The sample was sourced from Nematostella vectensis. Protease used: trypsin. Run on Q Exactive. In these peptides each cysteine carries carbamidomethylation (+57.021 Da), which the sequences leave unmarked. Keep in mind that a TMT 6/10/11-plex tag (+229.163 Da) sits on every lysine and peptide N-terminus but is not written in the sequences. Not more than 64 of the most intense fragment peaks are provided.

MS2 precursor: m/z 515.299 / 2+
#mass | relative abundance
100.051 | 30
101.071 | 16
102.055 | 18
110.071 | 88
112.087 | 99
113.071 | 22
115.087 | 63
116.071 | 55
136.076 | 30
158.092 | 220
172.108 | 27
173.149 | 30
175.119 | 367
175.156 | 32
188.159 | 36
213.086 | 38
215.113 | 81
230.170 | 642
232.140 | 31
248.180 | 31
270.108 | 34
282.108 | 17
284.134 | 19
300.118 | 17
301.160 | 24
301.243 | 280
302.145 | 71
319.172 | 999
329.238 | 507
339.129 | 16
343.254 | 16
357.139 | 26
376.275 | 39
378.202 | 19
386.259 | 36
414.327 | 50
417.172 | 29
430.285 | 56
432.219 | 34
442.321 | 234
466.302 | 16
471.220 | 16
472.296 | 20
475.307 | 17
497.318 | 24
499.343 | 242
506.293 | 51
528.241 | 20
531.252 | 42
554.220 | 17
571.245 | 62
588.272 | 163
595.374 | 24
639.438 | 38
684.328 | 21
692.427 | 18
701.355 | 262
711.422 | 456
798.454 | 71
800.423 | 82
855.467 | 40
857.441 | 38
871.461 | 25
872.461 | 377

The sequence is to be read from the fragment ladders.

The precursor appears at m/z 515.299 with charge 2+; its neutral mass is 1028.583 Da.

Take water plus a proton (19.018) as the start and read the y series from the C-terminus:
y1 175.119: +156.101 = R
y2 232.140: +57.021 = G
y3 319.172: +87.032 = S
y5 531.252: +212.080 = a gap consistent with D + P
y6 588.272: +57.020 = G
y7 701.355: +113.083 = L/I
From the last y ion up to MH+: 328.24 = V with the terminal +229.16

b ions, from the N-terminus, starting at a proton (1.007):
b1 329.238: +328.231 = V with the terminal +229.16
b2 442.321: +113.083 = L/I
b3 499.343: +57.022 = G
b5 711.422: +212.079 = a gap consistent with D + P
b6 798.454: +87.032 = S
MH+ - H2O - last b ion: 213.13 = a gap consistent with G + R, or N + V

Partial sequence: VLG[212.079 Da]SGR. I and L are not distinguished.

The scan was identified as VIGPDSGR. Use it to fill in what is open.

Gap 212.079 -> PD (212.080)
The peptide's calculated mass is 1028.582 Da.

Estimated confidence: firm
Marked peaks: 319.172 (y3); 230.170 (cleaved tag); 329.238 (b1); 711.422 (b5); 175.119 (y1); 301.243 (a1); 701.355 (y7); 499.343 (b3); 442.321 (b2); 158.092 (y1-NH3); 588.272 (y6); 112.087 (immonium R-NH3); 215.113 (y2-NH3); 302.145 (y3-NH3); 798.454 (b6); 571.245 (y6-NH3); 506.293 (parent-H2O^2); 414.327 (a2); 531.252 (y5); 213.086 (internal PD); 270.108 (internal GPD); 232.140 (y2); 417.172 (y4-NH3); 357.139 (internal GPDS); 301.160 (y3-H2O); 684.328 (y7-NH3); 300.118 (internal PDS); 282.108 (internal PDS-H2O)